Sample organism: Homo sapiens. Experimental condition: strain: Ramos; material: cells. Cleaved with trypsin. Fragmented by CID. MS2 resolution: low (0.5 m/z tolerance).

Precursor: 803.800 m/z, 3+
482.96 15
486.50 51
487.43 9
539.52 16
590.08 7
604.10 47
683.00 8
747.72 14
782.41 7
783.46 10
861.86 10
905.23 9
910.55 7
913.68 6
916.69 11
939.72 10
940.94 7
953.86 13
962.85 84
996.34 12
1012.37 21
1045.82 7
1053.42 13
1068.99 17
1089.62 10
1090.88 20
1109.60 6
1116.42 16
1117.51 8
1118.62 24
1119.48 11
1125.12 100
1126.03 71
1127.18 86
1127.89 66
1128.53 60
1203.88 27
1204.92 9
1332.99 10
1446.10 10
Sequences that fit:
#1 [TMTpro]-NLK[TMTpro]LEGTEDLSDVLVR, probability 0.99
Modifications: a TMTpro tag on the N-terminus and a TMTpro tag on K3
Share of listed intensity explained: 47%
Organism: Homo sapiens
Peak annotations: {"b3^2": 482.96, "y4": 486.50, "y4 isotope": 487.43, "b4^2": 539.52, "b5^2": 604.10, "b7^2": 683.00, "b8^2": 747.72, "y7-H2O": 783.46, "b10^2": 861.86, "b11^2": 905.23, "y8": 916.69, "y14^2": 939.72, "b12-H2O^2": 953.86, "b12^2": 962.85, "y15^2": 996.34, "b13^2": 1012.37, "y9": 1045.82, "b14^2": 1068.99, "b15^2": 1118.62, "y11": 1203.88, "y11 isotope": 1204.92, "y12": 1332.99, "y13": 1446.10}